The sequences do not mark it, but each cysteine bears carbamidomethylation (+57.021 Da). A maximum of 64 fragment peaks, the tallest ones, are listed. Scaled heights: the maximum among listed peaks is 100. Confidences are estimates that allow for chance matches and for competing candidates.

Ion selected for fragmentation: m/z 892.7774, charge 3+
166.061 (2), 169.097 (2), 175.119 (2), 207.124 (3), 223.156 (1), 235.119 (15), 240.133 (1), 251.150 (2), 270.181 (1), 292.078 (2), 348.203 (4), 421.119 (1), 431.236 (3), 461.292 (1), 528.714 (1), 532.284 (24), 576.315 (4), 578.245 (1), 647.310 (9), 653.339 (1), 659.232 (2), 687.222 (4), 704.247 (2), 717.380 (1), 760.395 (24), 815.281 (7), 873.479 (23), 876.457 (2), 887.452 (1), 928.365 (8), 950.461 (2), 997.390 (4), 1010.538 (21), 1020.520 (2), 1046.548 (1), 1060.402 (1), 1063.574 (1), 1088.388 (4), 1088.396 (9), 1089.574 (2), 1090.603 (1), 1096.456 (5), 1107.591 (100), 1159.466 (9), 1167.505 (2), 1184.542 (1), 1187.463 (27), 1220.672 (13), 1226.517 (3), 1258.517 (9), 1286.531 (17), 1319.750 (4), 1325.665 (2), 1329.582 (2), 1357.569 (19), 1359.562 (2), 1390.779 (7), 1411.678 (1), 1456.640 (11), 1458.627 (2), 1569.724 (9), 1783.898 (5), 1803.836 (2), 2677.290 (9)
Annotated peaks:
| m/z | ion |
|---|---|
| 175.12 | y1 |
| 431.24 | y5 |
| 532.28 | y6 |
| 647.31 | y7 |
| 760.40 | y8 |
| 873.48 | y9 |
| 1010.54 | y10 |
| 1107.59 | y11 |
| 1220.67 | y12 |
| 1319.75 | y13 |
| 1390.78 | y14 |
| 292.08 | b2 |
| 421.12 | b3 |
| 687.22 | b5 |
| 815.28 | b6 |
| 928.37 | b7 |
| 1088.40 | b8 |
| 1187.46 | b9 |
| 1286.53 | b10 |
| 1357.57 | b11 |
| 1456.64 | b12 |
| 1569.72 | b13 |
| 1803.84 | b15 |
| 1089.57 | y11-H2O |
| 659.23 | a5 |
| 1060.40 | a8 |
| 1159.47 | a9 |
| 1329.58 | a11 |
| 207.12 | int. PH-CO |
| 223.16 | int. HI-CO |
| 235.12 | int. PH |
| 251.15 | int. HI |
| 270.18 | int. VVA |
| 348.20 | int. LPH |
| 576.32 | int. PHILD |
Likeliest peptide: MCEEHQLCVVAVLPHILDTGAAGR
Certainty: high, 99%
Other possibilities: nothing close
Formula: C113H186N34O35S3
Intensity explained: 84%
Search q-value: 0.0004

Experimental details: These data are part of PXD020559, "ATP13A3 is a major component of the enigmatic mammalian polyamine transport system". The sample was taken from Cricetulus griseus. Recorded for this sample: strain: CHO cells; material: cells; extract: membrane fraction. The protein sample was treated with trypsin for digestion. Recorded on Q Exactive HF. Fragments with a clear isotope pattern were recalculated as singly charged ions.